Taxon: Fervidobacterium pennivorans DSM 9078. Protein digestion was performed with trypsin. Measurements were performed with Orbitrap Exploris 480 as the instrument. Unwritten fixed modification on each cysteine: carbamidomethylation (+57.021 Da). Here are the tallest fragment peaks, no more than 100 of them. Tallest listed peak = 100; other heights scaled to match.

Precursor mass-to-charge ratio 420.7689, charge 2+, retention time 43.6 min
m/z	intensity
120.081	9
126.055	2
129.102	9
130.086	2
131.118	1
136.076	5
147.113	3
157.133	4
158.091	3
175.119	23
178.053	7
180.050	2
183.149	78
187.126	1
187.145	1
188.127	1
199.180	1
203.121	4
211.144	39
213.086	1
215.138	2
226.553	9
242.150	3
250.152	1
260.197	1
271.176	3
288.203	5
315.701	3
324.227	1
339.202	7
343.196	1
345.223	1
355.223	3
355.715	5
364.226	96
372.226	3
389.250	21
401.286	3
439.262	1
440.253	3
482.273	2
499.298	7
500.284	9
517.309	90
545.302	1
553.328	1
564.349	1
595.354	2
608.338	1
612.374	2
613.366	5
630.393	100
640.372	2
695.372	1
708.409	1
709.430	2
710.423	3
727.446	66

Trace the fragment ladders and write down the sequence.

Precursor: m/z 420.7689; charge: 2+; neutral mass: 839.523 Da.

The y series is read from the C-terminus and starts from water plus a proton (19.018):
y1 175.119: +156.101 = R
y2 288.203: +113.084 = L/I
y3 389.250: +101.047 = T
y4 517.309: +128.059 = Q
y5 630.393: +113.084 = L/I
y6 727.446: +97.053 = P
Last y -> MH+ (whole peptide): 113.08 = L/I

b ions: N-terminus first, starting mass one proton (1.007):
b2 211.144: +210.137 = a gap that may be L/I + P (this step gives no order)
b3 324.227: +113.083 = L/I
b5 553.328: +229.101 = a gap that may be Q + T (this step gives no order)
Mass difference, last b ion to MH+ minus H2O: 269.19 = a gap that may be L/I + R (this step gives no order)

Result: LPLQTLR, 839.523 Da (calculated). The ladders do not distinguish L from I.

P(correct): 0.99
Marked peaks: 630.393 -> y5+, 364.226 -> y6++, 517.309 -> y4+, 183.149 -> a2+, 727.446 -> y6+, 211.144 -> b2+, 175.119 -> y1+, 389.250 -> y3+, 500.284 -> y4-NH3+, 339.202 -> internal PLQ, 499.298 -> y4-H2O+, 288.203 -> y2+, 355.715 -> y6-NH3++, 613.366 -> y5-NH3+, 355.223 -> y6-H2O++, 242.150 -> internal LQ, 315.701 -> y5++, 158.091 -> y1-NH3+, 372.226 -> y3-NH3+, 440.253 -> internal PLQT, 710.423 -> y6-NH3+, 271.176 -> y2-NH3+, 709.430 -> y6-H2O+, 215.138 -> internal TL, 343.196 -> internal LQT, 250.152 -> y4-H2O++, 324.227 -> b3+, 187.145 -> internal TL-CO, 553.328 -> b5+